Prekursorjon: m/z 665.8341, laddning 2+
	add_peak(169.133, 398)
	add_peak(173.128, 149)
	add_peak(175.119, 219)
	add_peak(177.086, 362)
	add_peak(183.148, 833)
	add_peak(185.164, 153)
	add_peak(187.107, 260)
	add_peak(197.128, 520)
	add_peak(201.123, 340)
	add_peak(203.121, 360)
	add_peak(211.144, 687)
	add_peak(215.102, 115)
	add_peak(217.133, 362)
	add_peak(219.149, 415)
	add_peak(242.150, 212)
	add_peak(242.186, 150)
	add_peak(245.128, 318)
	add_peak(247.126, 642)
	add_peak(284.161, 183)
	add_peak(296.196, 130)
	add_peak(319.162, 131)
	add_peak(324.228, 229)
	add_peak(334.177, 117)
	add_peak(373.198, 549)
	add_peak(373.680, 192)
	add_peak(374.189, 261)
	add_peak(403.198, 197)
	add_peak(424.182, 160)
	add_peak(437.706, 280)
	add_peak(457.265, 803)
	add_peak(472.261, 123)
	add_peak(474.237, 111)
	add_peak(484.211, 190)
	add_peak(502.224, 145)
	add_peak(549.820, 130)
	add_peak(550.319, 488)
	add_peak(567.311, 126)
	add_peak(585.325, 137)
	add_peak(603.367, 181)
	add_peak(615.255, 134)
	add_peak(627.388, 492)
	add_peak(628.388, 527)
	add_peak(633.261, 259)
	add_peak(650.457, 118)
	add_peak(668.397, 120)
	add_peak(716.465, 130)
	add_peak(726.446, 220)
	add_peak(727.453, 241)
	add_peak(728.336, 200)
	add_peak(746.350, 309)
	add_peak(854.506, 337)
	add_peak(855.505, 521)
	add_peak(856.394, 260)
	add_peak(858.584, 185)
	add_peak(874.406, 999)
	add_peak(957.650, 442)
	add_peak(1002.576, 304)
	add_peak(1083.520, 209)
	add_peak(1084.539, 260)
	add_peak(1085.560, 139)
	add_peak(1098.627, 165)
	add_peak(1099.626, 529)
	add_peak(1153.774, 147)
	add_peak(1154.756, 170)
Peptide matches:
- AGGSASAMLQPLLD | probable, 90%
PTMs: none | Formula: C56H95N15O20S | Calculated monoisotopic mass: 1329.6599 Da | Precursor mass error: -4.7 ppm | Explained intensity: 26% | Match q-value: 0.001 | Peptide ends: one end was not made by the enzyme | Order not fixed by the main ion series: A1-A7, P11-L12, L13-D14
Matched peaks:
	add_peak(169.133, 398) "unknown"
	add_peak(173.128, 149) "unknown"
	add_peak(175.119, 219) "unknown"
	add_peak(177.086, 362) "unknown"
	add_peak(183.148, 833) "unknown"
	add_peak(185.164, 153) "unknown"
	add_peak(187.107, 260) "unknown"
	add_peak(197.128, 520) "unknown"
	add_peak(201.123, 340) "unknown"
	add_peak(203.121, 360) "unknown"
	add_peak(211.144, 687) "unknown"
	add_peak(215.102, 115) "unknown"
	add_peak(217.133, 362) "unknown"
	add_peak(219.149, 415) "unknown"
	add_peak(242.150, 212) "unknown"
	add_peak(242.186, 150) "unknown"
	add_peak(245.128, 318) "unknown"
	add_peak(247.126, 642) "y2"
	add_peak(284.161, 183) "unknown"
	add_peak(296.196, 130) "unknown"
	add_peak(319.162, 131) "unknown"
	add_peak(324.228, 229) "PLL internal"
	add_peak(334.177, 117) "unknown"
	add_peak(373.198, 549) "unknown"
	add_peak(373.680, 192) "unknown"
	add_peak(374.189, 261) "unknown"
	add_peak(403.198, 197) "SAML internal"
	add_peak(424.182, 160) "unknown"
	add_peak(437.706, 280) "unknown"
	add_peak(457.265, 803) "y4"
	add_peak(472.261, 123) "unknown"
	add_peak(474.237, 111) "unknown"
	add_peak(484.211, 190) "b7-H2O"
	add_peak(502.224, 145) "b7"
	add_peak(549.820, 130) "unknown"
	add_peak(550.319, 488) "unknown"
	add_peak(567.311, 126) "y5-H2O"
	add_peak(585.325, 137) "y5"
	add_peak(603.367, 181) "unknown"
	add_peak(615.255, 134) "b8-H2O"
	add_peak(627.388, 492) "unknown"
	add_peak(628.388, 527) "unknown"
	add_peak(633.261, 259) "b8"
	add_peak(650.457, 118) "unknown"
	add_peak(668.397, 120) "unknown"
	add_peak(716.465, 130) "unknown"
	add_peak(726.446, 220) "unknown"
	add_peak(727.453, 241) "unknown"
	add_peak(728.336, 200) "b9-H2O"
	add_peak(746.350, 309) "b9"
	add_peak(854.506, 337) "unknown"
	add_peak(855.505, 521) "unknown"
	add_peak(856.394, 260) "b10-H2O"
	add_peak(858.584, 185) "unknown"
	add_peak(874.406, 999) "b10"
	add_peak(957.650, 442) "unknown"
	add_peak(1002.576, 304) "unknown"
	add_peak(1083.520, 209) "unknown"
	add_peak(1084.539, 260) "b12"
	add_peak(1085.560, 139) "unknown"
	add_peak(1098.627, 165) "unknown"
	add_peak(1099.626, 529) "unknown"
	add_peak(1153.774, 147) "unknown"
	add_peak(1154.756, 170) "unknown"

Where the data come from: Taxon: Cricetulus griseus. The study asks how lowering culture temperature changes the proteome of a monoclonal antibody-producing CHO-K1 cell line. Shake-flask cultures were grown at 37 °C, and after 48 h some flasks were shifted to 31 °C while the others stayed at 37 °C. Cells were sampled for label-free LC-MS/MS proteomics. The sample: strain: CHO-K1 (monoclonal antibody producing); material: cells; medium: SFM-II; treatment: temperature shift to 31 °C. Peptides were generated by digestion with trypsin. Spectra from Orbitrap Eclipse, fragmentation method HCD.